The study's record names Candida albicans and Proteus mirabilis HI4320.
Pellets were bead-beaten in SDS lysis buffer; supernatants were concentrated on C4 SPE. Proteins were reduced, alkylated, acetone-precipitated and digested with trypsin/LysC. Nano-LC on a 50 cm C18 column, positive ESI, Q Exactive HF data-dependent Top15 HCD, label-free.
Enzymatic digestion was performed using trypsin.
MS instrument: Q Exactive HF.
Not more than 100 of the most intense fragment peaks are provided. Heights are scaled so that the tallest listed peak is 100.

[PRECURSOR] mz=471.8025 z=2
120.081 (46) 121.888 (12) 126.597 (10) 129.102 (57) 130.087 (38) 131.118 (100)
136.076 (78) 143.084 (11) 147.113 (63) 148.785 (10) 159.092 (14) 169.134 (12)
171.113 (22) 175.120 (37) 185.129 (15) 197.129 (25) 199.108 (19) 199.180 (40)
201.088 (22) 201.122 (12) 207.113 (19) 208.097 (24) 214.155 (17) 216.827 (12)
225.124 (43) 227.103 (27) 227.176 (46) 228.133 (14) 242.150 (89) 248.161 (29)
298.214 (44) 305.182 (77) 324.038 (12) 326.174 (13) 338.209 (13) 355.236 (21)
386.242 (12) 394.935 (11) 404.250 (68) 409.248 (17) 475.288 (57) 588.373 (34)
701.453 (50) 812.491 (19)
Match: LQLIAVGTK
Estimated probability: 99%
Could also be: none in contention
Elemental formula: C43H79N11O12
Monoisotopic mass: 941.5910 Da
Explained intensity: 61%
Cleavages seen: 7 of 8
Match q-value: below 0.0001
Protein: Ribosomal RNA large subunit methyltransferase H (rlmH, B4EV08)
Location: 3-11
Fragment ions:
y1	147.113
y2	248.161
y3	305.182
y4	404.250
y5	475.288
y6	588.373
y7	701.453
b2	242.150
b3	355.236
y1-H2O	129.102
y1-NH3	130.087
y4-H2O	386.242
y8-NH3	812.491
b2-NH3	225.124
b3-NH3	338.209
a2	214.155
int AV	171.113
int IA	185.129
int LI-CO	199.180
int LI	227.176
int AVG	228.133
int LIA	298.214